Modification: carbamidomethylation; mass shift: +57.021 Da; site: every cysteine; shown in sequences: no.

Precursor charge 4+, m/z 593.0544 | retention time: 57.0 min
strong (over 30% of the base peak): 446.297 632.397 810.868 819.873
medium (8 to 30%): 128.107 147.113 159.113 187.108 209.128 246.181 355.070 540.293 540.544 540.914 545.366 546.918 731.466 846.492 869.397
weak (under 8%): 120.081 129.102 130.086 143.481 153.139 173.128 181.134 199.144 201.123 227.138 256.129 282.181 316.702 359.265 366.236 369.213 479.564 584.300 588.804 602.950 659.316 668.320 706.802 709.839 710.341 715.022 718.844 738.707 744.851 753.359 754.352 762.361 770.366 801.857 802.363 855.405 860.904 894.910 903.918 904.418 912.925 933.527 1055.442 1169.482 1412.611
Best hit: [+42.0106]-IADKNADDRFFTSDVSVSLVK
ID confidence: 85%
Chemical formula: C104H165N27O36; Precursor mass error: -1.1 ppm; Intensity explained: 78%; Organism: Caenorhabditis elegans
Annotation:
| m/z | ion |
|---|---|
| 120.081 | Imm-F |
| 128.107 | a1 |
| 129.102 | y1-H2O |
| 130.086 | y1-NH3 |
| 147.113 | y1 |
| 159.113 | int. VS-CO |
| 173.128 | int. SL-CO |
| 187.108 | int. VS |
| 199.144 | a2 |
| 201.123 | int. SL |
| 209.128 | b2-H2O |
| 227.138 | b2 |
| 246.181 | y2 |
| 316.702 | y6²⁺ |
| 359.265 | y3 |
| 366.236 | y7²⁺ |
| 446.297 | y4 |
| 479.564 | b12³⁺ |
| 545.366 | y5 |
| 546.918 | b14³⁺ |
| 584.300 | b5 |
| 632.397 | y6 |
| 659.316 | b11-H2O²⁺ |
| 668.320 | b11²⁺ |
| 709.839 | b12-H2O²⁺ |
| 710.341 | b12-H2O²⁺+i |
| 715.022 | y19³⁺ |
| 718.844 | b12²⁺ |
| 731.466 | y7 |
| 738.707 | y20³⁺ |
| 753.359 | b13-H2O²⁺ |
| 762.361 | b13²⁺ |
| 770.366 | b7 |
| 810.868 | b14-H2O²⁺ |
| 819.873 | b14²⁺ |
| 846.492 | y8 |
| 903.918 | b16-H2O²⁺ |
| 904.418 | b16-NH3²⁺ |
| 912.925 | b16²⁺ |
| 933.527 | y9 |

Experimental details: This sample is of Caenorhabditis elegans origin. Recorded for this sample: treatment: BS3 cross-linking; dose: 0.5 mM BS3; extract: in-gel trypsin digest of cross-linked bands. Protease for the digest: trypsin. Which instrument? Orbitrap Ascend.